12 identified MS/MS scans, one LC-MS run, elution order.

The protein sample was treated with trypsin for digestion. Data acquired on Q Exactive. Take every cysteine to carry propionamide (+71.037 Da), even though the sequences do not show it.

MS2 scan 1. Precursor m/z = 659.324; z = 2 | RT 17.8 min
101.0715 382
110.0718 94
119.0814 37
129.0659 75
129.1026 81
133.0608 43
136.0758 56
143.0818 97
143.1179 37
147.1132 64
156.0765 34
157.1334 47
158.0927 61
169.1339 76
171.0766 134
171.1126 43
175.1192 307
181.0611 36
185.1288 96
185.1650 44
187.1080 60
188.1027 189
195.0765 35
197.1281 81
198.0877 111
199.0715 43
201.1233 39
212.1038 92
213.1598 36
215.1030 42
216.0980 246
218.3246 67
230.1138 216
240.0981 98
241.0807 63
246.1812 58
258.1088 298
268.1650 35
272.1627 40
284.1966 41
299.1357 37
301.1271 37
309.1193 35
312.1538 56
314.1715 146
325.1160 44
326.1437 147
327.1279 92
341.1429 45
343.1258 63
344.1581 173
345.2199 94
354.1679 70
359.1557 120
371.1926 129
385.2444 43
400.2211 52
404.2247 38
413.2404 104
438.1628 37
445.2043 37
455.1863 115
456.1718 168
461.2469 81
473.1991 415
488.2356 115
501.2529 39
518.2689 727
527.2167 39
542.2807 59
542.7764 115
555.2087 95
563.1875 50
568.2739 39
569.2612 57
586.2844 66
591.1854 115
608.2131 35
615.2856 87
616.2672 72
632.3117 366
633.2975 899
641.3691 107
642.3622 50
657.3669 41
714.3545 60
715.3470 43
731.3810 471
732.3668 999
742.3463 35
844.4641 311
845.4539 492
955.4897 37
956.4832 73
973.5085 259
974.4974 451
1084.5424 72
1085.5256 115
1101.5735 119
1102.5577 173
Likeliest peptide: NTQEIVN[Deamidated]GGGTAR - almost certain
Monoisotopic mass: 1316.6321 Da
Explained intensity: 64%
Bond coverage: 9 of 12
Residues the ladder does not order: N1-T2, G10-A12
Annotation:
mz,ion
175.1192,y1
404.2247,y4
461.2469,y5
518.2689,y6
633.2975,y7
732.3668,y8
845.4539,y9
974.4974,y10
1102.5577,y11
216.0980,b2
344.1581,b3
473.1991,b4
586.2844,b5
158.0927,y1-17
615.2856,y7-18
616.2672,y7-17
714.3545,y8-18
715.3470,y8-17
956.4832,y10-18
1084.5424,y11-18
1085.5256,y11-17
542.7764,y11-18(2+)
198.0877,b2-18
199.0715,b2-17
326.1437,b3-18
327.1279,b3-17
455.1863,b4-18
456.1718,b4-17
568.2739,b5-18
569.2612,b5-17
188.1027,a2
445.2043,a4
185.1650,int IV-28
187.1080,int VN[Deamidated]-28
212.1038,int TQ-18
213.1598,int IV
215.1030,int VN[Deamidated]
230.1138,int TQ
240.0981,int QE-18
258.1088,int QE
359.1557,int TQE
371.1926,int QEI
101.0715,immonium Q

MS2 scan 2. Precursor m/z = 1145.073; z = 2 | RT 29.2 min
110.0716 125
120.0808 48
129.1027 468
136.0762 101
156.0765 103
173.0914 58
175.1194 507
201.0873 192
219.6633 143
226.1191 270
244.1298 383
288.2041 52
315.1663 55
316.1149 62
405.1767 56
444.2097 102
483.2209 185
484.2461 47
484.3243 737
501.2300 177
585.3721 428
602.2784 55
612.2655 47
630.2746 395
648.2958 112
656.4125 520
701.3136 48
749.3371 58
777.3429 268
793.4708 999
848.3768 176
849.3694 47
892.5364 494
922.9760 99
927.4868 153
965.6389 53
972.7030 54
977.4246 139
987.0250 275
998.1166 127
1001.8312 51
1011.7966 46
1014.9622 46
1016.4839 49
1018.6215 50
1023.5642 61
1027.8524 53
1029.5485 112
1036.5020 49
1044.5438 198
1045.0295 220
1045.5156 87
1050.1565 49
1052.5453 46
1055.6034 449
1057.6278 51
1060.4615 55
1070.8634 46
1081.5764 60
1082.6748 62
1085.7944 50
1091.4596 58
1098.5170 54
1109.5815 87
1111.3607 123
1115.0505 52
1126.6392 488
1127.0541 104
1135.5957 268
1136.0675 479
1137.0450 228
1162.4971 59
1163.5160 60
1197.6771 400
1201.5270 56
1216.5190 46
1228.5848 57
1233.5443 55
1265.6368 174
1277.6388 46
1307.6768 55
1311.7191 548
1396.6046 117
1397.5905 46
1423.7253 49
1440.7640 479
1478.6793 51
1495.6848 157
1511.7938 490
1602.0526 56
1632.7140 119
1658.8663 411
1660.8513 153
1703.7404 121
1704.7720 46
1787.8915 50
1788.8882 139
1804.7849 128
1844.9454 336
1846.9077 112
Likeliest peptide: AEDKGEFAENAAYVHATPVIR isolated at M+1 - almost certain
Monoisotopic mass: 2287.1233 Da
Explained intensity: 70%
Bond coverage: 18 of 20
Residues the ladder does not order: A1-E2, P18-V19
Annotation:
mz,ion
175.1194,y1
288.2041,y2
484.3243,y4
585.3721,y5
656.4125,y6
793.4708,y7
892.5364,y8
1055.6034,y9
1126.6392,y10
1197.6771,y11
1311.7191,y12
1440.7640,y13
1511.7938,y14
1658.8663,y15
1787.8915,y16
1844.9454,y17
922.9760,y17(2+)
987.0250,y18(2+)
1044.5438,y19(2+)
201.0873,b2
316.1149,b3
444.2097,b4
501.2300,b5
630.2746,b6
777.3429,b7
848.3768,b8
977.4246,b9
1091.4596,b10
1162.4971,b11
1233.5443,b12
1396.6046,b13
1495.6848,b14
1632.7140,b15
1423.7253,y13-17
483.2209,b5-18
612.2655,b6-18
1216.5190,b12-17
173.0914,a2
602.2784,a6
1136.0675,precursor-17(2+)
244.1298,int DK
315.1663,int KGE
405.1767,int GEFA
110.0716,immonium H
120.0808,immonium F
136.0762,immonium Y
1788.8882,y16 M+1

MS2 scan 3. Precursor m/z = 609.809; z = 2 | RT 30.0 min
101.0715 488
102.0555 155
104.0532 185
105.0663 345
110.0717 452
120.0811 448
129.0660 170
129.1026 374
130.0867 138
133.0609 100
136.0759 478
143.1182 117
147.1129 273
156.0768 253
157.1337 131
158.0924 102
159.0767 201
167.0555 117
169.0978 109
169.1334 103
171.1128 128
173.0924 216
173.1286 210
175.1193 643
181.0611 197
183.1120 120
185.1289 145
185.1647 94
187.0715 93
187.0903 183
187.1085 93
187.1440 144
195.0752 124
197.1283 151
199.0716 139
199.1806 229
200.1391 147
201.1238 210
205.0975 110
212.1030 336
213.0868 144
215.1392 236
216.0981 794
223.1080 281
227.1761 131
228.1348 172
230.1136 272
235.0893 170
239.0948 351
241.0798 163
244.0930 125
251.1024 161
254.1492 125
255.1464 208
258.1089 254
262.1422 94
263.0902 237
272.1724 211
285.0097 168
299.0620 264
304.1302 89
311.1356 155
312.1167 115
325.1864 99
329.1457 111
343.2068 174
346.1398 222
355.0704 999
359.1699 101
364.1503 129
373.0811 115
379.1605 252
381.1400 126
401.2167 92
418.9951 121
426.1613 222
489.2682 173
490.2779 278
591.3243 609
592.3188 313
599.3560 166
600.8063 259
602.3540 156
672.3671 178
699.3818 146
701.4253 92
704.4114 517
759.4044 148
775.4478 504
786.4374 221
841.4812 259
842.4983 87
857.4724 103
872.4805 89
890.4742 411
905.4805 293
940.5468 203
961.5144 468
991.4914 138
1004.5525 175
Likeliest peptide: QEAN[Deamidated]ALTFAPR - almost certain
Monoisotopic mass: 1217.6041 Da
Explained intensity: 31%
Bond coverage: 9 of 10
Residues the ladder does not order: Q1-E2
Annotation:
mz,ion
175.1193,y1
272.1724,y2
343.2068,y3
490.2779,y4
591.3243,y5
704.4114,y6
775.4478,y7
890.4742,y8
961.5144,y9
258.1089,b2
329.1457,b3
158.0924,y1-17
255.1464,y2-17
241.0798,b2-17
311.1356,b3-18
312.1167,b3-17
426.1613,b4-18
101.0715,a1
230.1136,a2
600.8063,precursor-18(2+)
102.0555,immonium E
120.0811,immonium F

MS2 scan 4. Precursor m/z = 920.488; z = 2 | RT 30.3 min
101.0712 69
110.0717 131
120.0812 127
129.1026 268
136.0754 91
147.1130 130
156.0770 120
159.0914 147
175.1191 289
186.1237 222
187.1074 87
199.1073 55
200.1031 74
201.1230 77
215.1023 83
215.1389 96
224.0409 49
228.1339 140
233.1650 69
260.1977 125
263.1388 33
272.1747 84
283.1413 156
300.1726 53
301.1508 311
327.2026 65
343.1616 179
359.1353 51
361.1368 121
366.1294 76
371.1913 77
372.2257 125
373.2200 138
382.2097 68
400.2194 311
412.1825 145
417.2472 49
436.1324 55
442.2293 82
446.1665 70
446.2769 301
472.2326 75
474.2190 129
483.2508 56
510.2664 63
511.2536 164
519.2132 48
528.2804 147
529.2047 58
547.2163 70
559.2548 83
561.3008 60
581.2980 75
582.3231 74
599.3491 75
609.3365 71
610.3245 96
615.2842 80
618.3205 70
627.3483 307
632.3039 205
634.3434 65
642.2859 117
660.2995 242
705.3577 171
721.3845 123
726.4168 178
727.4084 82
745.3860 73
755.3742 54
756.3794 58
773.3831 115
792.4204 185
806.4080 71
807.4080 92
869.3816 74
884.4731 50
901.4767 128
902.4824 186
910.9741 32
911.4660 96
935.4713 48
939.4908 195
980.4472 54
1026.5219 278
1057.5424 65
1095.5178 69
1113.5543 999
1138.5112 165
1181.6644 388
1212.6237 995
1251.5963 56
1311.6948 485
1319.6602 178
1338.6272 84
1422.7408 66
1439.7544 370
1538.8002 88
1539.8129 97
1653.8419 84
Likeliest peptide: GKDVQVVSSFASSSTLAR isolated at M+1 - almost certain
Monoisotopic mass: 1837.9534 Da
Explained intensity: 53%
Bond coverage: 11 of 17
Residues the ladder does not order: G1-K2, S12-A17
Annotation:
mz,ion
175.1191,y1
721.3845,y7
792.4204,y8
939.4908,y9
1026.5219,y10
1113.5543,y11
1212.6237,y12
1311.6948,y13
1439.7544,y14
1653.8419,y16
186.1237,b2
301.1508,b3
400.2194,b4
528.2804,b5
627.3483,b6
726.4168,b7
283.1413,b3-18
382.2097,b4-18
510.2664,b5-18
511.2536,b5-17
609.3365,b6-18
610.3245,b6-17
442.2293,b9-17(2+)
372.2257,a4
599.3491,a6
910.9741,precursor-18(2+)
911.4660,precursor-17(2+)
187.1074,int VS
215.1023,int DV
215.1389,int TL
228.1339,int VQ
327.2026,int VQV
343.1616,int DVQ
101.0712,immonium Q
120.0812,immonium F

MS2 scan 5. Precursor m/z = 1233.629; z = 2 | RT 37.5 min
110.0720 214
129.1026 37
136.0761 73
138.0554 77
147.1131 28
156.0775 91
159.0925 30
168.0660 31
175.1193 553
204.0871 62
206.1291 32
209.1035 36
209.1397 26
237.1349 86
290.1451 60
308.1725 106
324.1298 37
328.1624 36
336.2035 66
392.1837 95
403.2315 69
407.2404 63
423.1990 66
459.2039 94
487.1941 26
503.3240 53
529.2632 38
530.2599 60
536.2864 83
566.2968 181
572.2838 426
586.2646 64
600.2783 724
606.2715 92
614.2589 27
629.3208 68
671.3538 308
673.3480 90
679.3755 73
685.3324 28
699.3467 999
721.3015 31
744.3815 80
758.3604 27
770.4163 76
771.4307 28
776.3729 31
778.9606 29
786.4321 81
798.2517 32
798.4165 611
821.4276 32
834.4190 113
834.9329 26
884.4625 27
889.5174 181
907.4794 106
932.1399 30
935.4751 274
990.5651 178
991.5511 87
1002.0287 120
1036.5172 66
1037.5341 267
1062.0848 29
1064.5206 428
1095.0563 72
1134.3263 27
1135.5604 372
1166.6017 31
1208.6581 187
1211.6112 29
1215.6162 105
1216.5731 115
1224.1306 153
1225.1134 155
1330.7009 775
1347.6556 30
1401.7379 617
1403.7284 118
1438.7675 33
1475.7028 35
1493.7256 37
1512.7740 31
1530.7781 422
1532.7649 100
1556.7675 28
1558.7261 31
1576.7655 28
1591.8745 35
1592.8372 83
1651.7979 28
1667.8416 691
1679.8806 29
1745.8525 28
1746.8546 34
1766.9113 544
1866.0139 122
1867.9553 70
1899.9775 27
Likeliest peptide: LYDAHVVHEAPNETPLLYIDR isolated at M+1 - almost certain
Monoisotopic mass: 2464.2387 Da
Explained intensity: 77%
Bond coverage: 16 of 20
Residues the ladder does not order: L1-Y2, P11-E13, P15-L16
Annotation:
mz,ion
175.1193,y1
290.1451,y2
403.2315,y3
566.2968,y4
679.3755,y5
889.5174,y7
990.5651,y8
1330.7009,y11
1401.7379,y12
1530.7781,y13
1667.8416,y14
834.4190,y14(2+)
1766.9113,y15
1002.0287,y17(2+)
1037.5341,y18(2+)
1095.0563,y19(2+)
392.1837,b3
600.2783,b5
699.3467,b6
798.4165,b7
935.4751,b8
1064.5206,b9
1135.5604,b10
1475.7028,b13
1899.9775,b17
1512.7740,y13-18
1558.7261,b14-18
572.2838,a5
671.3538,a6
770.4163,a7
907.4794,a8
1036.5172,a9
1224.1306,precursor-18(2+)
209.1035,int AH
209.1397,int HV-28
237.1349,int HV
308.1725,int AHV
324.1298,int DAH
336.2035,int HVV
407.2404,int AHVV
423.1990,int DAHV
487.1941,int YDAH
503.3240,int LLYI
110.0720,immonium H
136.0761,immonium Y

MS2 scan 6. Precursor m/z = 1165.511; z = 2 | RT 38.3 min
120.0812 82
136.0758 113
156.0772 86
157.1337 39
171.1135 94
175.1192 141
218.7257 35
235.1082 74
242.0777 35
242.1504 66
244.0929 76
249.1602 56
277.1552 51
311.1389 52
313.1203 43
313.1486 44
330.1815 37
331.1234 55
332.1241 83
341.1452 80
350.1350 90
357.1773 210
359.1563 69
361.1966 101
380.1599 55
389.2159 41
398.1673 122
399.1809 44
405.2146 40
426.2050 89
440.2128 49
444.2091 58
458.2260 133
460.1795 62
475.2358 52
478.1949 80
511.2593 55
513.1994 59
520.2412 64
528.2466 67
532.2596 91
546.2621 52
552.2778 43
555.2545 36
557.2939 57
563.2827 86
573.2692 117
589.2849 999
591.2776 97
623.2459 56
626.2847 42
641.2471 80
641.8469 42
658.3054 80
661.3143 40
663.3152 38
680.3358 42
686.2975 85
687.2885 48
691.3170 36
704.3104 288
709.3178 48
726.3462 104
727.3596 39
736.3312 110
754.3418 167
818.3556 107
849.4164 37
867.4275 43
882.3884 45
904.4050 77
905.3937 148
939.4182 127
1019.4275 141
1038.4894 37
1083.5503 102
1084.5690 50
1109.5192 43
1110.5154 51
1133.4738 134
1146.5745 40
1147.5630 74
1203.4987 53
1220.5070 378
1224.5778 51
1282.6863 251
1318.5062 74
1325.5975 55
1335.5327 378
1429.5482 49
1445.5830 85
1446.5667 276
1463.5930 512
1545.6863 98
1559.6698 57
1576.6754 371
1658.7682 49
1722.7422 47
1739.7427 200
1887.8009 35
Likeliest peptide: LGADSFYIQDSNNSNN[Deamidated]GGNWR - almost certain
Monoisotopic mass: 2328.9996 Da
Explained intensity: 66%
Bond coverage: 18 of 20
Residues the ladder does not order: L1-G2, G18-N19
Annotation:
mz,ion
175.1192,y1
361.1966,y2
532.2596,y4
589.2849,y5
704.3104,y6
818.3556,y7
905.3937,y8
1019.4275,y9
1133.4738,y10
1220.5070,y11
1335.5327,y12
1463.5930,y13
1576.6754,y14
1739.7427,y15
171.1135,b2
242.1504,b3
357.1773,b4
444.2091,b5
591.2776,b6
754.3418,b7
867.4275,b8
1110.5154,b10
687.2885,y6-17
1318.5062,y12-17
1445.5830,y13-18
1446.5667,y13-17
573.2692,b6-18
736.3312,b7-18
849.4164,b8-18
563.2827,a6
726.3462,a7
235.1082,int SF
244.0929,int QD
249.1602,int YI-28
277.1552,int YI
311.1389,int FY
331.1234,int QDS
332.1241,int DSF-18
350.1350,int DSF
405.2146,int YIQ
511.2593,int SFYI
513.1994,int DSFY
520.2412,int YIQD
120.0812,immonium F
136.0758,immonium Y

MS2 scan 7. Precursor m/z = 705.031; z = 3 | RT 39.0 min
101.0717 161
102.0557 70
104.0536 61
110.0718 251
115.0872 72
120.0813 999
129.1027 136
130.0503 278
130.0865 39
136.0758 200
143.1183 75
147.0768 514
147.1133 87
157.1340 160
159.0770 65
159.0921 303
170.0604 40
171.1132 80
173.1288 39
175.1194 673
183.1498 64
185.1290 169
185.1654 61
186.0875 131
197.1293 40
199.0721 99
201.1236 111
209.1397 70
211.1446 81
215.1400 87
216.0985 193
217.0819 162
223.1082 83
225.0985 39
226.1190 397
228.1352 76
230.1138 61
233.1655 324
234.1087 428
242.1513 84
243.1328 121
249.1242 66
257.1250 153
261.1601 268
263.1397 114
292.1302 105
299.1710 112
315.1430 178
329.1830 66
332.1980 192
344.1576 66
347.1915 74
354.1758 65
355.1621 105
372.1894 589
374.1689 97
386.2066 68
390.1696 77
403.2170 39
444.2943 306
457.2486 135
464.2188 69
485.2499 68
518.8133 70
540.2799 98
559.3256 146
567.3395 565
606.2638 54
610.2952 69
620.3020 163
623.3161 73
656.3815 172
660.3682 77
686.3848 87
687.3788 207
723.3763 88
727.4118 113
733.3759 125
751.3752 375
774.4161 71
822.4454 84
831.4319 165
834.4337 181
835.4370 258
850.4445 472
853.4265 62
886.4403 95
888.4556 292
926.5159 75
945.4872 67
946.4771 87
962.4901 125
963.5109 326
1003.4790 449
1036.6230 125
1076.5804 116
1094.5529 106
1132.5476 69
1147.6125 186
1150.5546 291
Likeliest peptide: GLLHSDQVLFN[Deamidated]GGSQDGLVR - highly likely
Monoisotopic mass: 2112.0600 Da
Explained intensity: 33%
Bond coverage: 13 of 19
Residues the ladder does not order: G1-L2, L3-D6, G17-V19
Annotation:
mz,ion
175.1194,y1
444.2943,y4
559.3256,y5
687.3788,y6
774.4161,y7
831.4319,y8
888.4556,y9
1003.4790,y10
1150.5546,y11
171.1132,b2
623.3161,b6
751.3752,b7
850.4445,b8
1132.5476,y11-18
143.1183,a2
723.3763,a7
822.4454,a8
101.0717,immonium Q
110.0718,immonium H
120.0813,immonium F

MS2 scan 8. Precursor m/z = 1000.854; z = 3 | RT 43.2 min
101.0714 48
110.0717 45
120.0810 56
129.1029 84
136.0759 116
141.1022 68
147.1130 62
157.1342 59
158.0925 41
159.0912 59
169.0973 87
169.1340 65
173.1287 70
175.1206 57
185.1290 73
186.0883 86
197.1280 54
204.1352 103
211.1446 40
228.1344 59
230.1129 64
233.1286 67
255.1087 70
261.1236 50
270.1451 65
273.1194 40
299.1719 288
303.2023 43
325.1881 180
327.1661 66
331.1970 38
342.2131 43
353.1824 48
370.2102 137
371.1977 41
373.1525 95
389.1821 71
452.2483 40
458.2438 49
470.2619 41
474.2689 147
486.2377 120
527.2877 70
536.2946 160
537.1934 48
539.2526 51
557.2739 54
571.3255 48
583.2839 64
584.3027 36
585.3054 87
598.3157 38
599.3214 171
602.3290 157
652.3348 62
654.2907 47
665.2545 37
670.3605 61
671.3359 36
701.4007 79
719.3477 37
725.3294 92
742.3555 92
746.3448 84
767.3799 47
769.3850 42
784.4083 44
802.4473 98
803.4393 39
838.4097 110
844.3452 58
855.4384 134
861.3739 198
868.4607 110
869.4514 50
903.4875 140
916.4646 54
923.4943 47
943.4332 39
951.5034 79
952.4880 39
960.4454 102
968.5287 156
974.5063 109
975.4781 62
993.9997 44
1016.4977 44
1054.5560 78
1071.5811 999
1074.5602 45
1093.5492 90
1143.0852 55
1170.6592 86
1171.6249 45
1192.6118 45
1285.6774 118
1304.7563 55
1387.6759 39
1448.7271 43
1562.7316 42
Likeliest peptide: ALNAPSGMILPVQSGNYDVPATTVQGNVGK isolated at M+2 - highly likely; alternatively ALNAPSGMILPVQSGN[Deamidated]YDVPATTVQGNVGK isolated at M+1 - less likely
Monoisotopic mass: 2997.5230 Da
Explained intensity: 65%
Bond coverage: 18 of 29
Residues the ladder does not order: A1-L2, P5-M8, P11-N16, P20-A21, G26-N27
Annotation, assuming the first:
mz,ion
147.1130,y1
204.1352,y2
303.2023,y3
474.2689,y5
602.3290,y6
701.4007,y7
802.4473,y8
903.4875,y9
452.2483,y9(2+)
1071.5811,y11
536.2946,y11(2+)
1170.6592,y12
1285.6774,y13
1448.7271,y14
185.1290,b2
299.1719,b3
370.2102,b4
742.3555,b8
855.4384,b9
968.5287,b10
129.1029,y1-18
585.3054,y6-17
1054.5560,y11-17
527.2877,y11-18(2+)
353.1824,b4-17
725.3294,b8-17
838.4097,b9-17
951.5034,b10-17
157.1342,a2
342.2131,a4
141.1022,int AP-28
158.0925,int NA-28
169.0973,int AP
169.1340,int PV-28
186.0883,int NA
197.1280,int PV
211.1446,int LP
228.1344,int LN
255.1087,int QSG-18
270.1451,int PAT
273.1194,int QSG
325.1881,int PVQ
373.1525,int PSGM
470.2619,int PATTV
486.2377,int PSGMI
583.2839,int PVQSGN
599.3214,int PSGMIL
101.0714,immonium Q
136.0759,immonium Y

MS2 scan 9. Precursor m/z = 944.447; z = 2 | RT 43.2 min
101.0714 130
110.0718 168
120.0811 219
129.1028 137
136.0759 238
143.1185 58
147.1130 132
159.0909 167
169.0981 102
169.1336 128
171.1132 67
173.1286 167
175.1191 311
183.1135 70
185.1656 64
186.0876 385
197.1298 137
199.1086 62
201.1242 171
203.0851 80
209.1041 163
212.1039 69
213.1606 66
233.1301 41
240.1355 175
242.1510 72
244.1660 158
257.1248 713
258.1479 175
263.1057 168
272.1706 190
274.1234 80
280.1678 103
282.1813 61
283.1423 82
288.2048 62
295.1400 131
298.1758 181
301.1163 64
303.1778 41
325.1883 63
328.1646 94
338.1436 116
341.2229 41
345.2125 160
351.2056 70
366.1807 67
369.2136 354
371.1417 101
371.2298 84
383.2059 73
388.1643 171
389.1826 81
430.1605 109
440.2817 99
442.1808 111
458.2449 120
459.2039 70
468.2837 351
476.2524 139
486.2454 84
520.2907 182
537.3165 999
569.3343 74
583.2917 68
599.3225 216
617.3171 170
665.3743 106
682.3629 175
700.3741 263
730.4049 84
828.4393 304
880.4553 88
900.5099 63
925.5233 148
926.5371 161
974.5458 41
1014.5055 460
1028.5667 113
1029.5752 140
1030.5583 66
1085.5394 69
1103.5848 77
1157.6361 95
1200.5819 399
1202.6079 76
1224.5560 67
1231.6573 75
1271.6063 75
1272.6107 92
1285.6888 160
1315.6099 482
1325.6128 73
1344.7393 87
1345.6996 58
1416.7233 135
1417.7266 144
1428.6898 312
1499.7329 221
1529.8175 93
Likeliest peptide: ANAMALDWADYQPPAPR isolated at M+1 - almost certain
Monoisotopic mass: 1885.8781 Da
Explained intensity: 41%
Bond coverage: 12 of 16
Residues the ladder does not order: A1-N2, A9-D10, P13-A15
Annotation:
mz,ion
175.1191,y1
272.1706,y2
537.3165,y5
665.3743,y6
828.4393,y7
1014.5055,y9
1200.5819,y10
1315.6099,y11
1428.6898,y12
1499.7329,y13
186.0876,b2
257.1248,b3
388.1643,b4
459.2039,b5
520.2907,y5-17
371.1417,b4-17
442.1808,b5-17
274.1234,int AMA
389.1826,int YQP
101.0714,immonium Q
136.0759,immonium Y
159.0909,immonium W

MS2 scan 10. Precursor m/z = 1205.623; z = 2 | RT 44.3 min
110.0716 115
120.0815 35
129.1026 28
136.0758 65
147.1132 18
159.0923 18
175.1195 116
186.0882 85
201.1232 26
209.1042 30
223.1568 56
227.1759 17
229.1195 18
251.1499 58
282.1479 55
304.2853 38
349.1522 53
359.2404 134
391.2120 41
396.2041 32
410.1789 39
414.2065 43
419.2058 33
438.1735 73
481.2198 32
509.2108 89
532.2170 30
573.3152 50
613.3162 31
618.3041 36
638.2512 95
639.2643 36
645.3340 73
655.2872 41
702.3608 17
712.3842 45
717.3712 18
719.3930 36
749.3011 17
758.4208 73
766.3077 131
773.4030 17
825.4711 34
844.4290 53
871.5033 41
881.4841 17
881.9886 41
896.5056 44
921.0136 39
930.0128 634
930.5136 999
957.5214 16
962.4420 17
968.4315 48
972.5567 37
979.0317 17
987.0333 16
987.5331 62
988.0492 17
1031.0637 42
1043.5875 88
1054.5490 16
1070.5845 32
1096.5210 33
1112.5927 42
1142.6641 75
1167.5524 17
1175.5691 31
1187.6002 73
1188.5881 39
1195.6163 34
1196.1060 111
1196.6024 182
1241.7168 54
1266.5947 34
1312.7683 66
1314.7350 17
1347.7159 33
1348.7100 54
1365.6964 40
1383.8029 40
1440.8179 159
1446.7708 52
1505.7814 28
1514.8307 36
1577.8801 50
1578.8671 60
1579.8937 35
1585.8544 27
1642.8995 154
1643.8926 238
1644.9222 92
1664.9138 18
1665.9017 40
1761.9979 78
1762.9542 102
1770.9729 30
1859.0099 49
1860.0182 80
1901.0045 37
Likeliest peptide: ANYSNPPSHGAAVVATILGNDALR isolated at M+2 - almost certain
Monoisotopic mass: 2407.2244 Da
Explained intensity: 56%
Bond coverage: 19 of 23
Residues the ladder does not order: A1-N2, G19-D21, A22-L23
Annotation:
mz,ion
175.1195,y1
359.2404,y3
645.3340,y6
758.4208,y7
871.5033,y8
972.5567,y9
1043.5875,y10
1142.6641,y11
1241.7168,y12
1312.7683,y13
1383.8029,y14
1440.8179,y15
1577.8801,y16
1664.9138,y17
881.4841,y18(2+)
1859.0099,y19
930.0128,y19(2+)
987.0333,y20(2+)
186.0882,b2
349.1522,b3
968.4315,b9
1266.5947,b13
921.0136,y19-18(2+)
532.2170,b5-18
1195.6163,precursor-18(2+)
1196.1060,precursor-17(2+)
282.1479,int PPS
419.2058,int PPSH
110.0716,immonium H
136.0758,immonium Y
881.9886,y18(2+) M+1
930.5136,y19(2+) M+1
987.5331,y20(2+) M+1
1196.6024,precursor-17(2+) M+1
1860.0182,y19 M+1

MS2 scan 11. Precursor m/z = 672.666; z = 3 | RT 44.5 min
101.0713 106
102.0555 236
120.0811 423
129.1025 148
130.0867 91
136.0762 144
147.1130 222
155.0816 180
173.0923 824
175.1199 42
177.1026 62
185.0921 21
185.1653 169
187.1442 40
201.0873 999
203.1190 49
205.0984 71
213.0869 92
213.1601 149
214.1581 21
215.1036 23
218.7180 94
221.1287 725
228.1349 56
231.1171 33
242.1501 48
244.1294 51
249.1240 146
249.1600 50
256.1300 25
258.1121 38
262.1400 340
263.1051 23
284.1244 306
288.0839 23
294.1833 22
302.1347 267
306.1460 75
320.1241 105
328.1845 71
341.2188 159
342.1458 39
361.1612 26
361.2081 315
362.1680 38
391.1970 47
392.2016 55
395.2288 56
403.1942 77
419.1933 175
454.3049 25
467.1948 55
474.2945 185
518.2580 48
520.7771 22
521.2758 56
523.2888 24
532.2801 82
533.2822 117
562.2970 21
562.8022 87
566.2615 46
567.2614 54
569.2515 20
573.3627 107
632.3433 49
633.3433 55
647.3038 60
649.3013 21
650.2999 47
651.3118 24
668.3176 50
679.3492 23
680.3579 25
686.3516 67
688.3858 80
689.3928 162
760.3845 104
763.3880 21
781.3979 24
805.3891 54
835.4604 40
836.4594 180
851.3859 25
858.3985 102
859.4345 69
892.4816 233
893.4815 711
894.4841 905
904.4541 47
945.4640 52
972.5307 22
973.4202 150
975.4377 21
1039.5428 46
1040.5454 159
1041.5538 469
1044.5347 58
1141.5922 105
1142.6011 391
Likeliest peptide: LVQLMNETLDGDYQTFK isolated at M+1 - highly likely
Monoisotopic mass: 2013.9717 Da
Explained intensity: 17%
Bond coverage: 10 of 16
Residues the ladder does not order: L1-V2, M5-L9, G11-D12
Annotation:
mz,ion
147.1130,y1
294.1833,y2
395.2288,y3
523.2888,y4
686.3516,y5
858.3985,y7
973.4202,y8
213.1601,b2
341.2188,b3
454.3049,b4
129.1025,y1-18
130.0867,y1-17
185.1653,a2
101.0713,immonium Q
102.0555,immonium E
120.0811,immonium F
136.0762,immonium Y

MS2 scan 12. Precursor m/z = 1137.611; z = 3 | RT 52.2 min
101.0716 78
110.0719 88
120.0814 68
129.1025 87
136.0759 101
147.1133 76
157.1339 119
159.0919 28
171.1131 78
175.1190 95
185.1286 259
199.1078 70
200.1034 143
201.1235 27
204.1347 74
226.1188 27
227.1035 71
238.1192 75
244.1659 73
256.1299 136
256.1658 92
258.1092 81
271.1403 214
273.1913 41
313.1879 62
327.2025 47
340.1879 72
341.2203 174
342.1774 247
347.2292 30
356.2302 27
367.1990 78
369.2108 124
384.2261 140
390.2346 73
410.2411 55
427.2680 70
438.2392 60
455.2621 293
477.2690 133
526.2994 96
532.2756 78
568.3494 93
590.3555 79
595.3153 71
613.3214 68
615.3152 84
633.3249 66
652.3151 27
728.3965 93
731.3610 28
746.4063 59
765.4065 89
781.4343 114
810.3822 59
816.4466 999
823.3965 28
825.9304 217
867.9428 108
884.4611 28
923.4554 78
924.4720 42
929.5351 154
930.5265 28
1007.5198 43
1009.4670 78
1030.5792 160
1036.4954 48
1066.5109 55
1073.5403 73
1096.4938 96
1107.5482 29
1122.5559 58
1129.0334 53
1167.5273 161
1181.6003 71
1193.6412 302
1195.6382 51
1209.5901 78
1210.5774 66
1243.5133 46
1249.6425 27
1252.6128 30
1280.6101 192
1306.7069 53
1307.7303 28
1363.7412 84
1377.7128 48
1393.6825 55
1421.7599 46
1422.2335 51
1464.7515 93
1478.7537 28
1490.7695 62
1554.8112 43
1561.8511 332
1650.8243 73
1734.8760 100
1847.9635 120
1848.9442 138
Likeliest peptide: IAAQAIASGEASGHLIEDIPTGIYTIPEISSVGK isolated at M+2 - almost certain
Monoisotopic mass: 3407.7824 Da
Explained intensity: 65%
Bond coverage: 19 of 33
Residues the ladder does not order: I1-A2, A7-L15, I16-D18, P20-T21, P27-E28, S31-V32
Annotation:
mz,ion
147.1133,y1
204.1347,y2
390.2346,y4
477.2690,y5
590.3555,y6
816.4466,y8
929.5351,y9
1030.5792,y10
1193.6412,y11
1306.7069,y12
1363.7412,y13
1561.8511,y15
781.4343,y15(2+)
185.1286,b2
256.1658,b3
384.2261,b4
455.2621,b5
568.3494,b6
1377.7128,b15
1734.8760,b18
867.9428,b18(2+)
1847.9635,b19
924.4720,b19(2+)
129.1025,y1-18
367.1990,b4-17
438.2392,b5-17
1181.6003,b24-17(2+)
157.1339,a2
356.2302,a4
427.2680,a5
171.1131,int GI
199.1078,int PT
200.1034,int AQ
201.1235,int IS
227.1035,int PE
238.1192,int PTG-18
256.1299,int PTG
258.1092,int GEA
271.1403,int AAQ
313.1879,int QAI
340.1879,int IPE
342.1774,int AAQA
369.2108,int IPTG
532.2756,int PTGIY
613.3214,int PEISSV
633.3249,int PTGIYT
101.0716,immonium Q
110.0719,immonium H
136.0759,immonium Y